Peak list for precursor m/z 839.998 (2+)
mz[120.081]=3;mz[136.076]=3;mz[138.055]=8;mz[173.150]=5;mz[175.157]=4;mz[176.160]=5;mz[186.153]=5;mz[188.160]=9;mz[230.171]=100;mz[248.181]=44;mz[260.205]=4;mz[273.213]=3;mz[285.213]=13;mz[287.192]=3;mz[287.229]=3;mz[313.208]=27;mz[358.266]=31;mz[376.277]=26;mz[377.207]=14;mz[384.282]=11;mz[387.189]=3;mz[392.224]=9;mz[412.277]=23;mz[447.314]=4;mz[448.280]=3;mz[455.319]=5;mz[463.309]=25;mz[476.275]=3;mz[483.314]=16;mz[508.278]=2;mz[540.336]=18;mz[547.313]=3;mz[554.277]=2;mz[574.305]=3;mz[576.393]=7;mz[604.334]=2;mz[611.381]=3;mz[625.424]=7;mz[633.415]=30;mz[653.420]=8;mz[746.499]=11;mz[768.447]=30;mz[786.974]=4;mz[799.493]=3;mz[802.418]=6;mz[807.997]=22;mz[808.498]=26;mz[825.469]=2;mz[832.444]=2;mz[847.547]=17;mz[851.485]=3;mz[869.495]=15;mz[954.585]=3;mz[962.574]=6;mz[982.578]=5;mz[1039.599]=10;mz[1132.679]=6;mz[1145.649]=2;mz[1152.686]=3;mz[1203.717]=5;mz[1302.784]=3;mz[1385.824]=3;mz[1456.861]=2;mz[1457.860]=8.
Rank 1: (tmt)-M(ox)VAGLDTIGLSK(tmt)
How sure: 0.99
Other contenders: n/a
PTMs: a TMT 6/10/11-plex tag on the N-terminus, oxidation on M1 and a TMT 6/10/11-plex tag on K12; Chemical formula: C68[13C]8H133N15[15N]2O22S; Theoretical neutral mass: 1677.9741 Da; Matched intensity: 68%; Bonds covered: 11 of 11; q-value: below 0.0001; Protein match: Leucine-rich PPR motif-containing protein, mitochondrial (Lrpprc, Q6PB66); Protein positions: 1163-1174; Species: Mus musculus; Precursor neutral mass: 1677.981 Da; Residues whose order the peaks leave open: none
What each peak is:
230.171  tag ion
358.266  y1-H2O
768.447  b6-CH4SO
633.415  y4
808.498  p-CH4SO++ isotope
376.277  y1
463.309  y2
412.277  b2-CH4SO
807.997  p-CH4SO++
540.336  b4-CH4SO
847.547  y6
483.314  b3-CH4SO
869.495  b7-CH4SO
377.207  b1
746.499  y5
1039.599  b9-CH4SO
653.420  b5-CH4SO
576.393  y3
1132.679  y9
962.574  y7
1203.717  y10
982.578  b8-CH4SO
387.189  int(GLDT)
1152.686  b10-CH4SO
547.313  b3
1302.784  y11
448.280  a2
476.275  b2
604.334  b4
832.444  b6

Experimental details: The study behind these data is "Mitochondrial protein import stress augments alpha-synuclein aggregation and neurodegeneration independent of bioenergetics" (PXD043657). Sampled organism(s): Mus musculus. Sample details: material: spinal cord, Triton X-100 insoluble fraction; extract: 0.5% Triton X-100 insoluble fraction. Protease: trypsin. For these measurements the instrument was Orbitrap Fusion Lumos.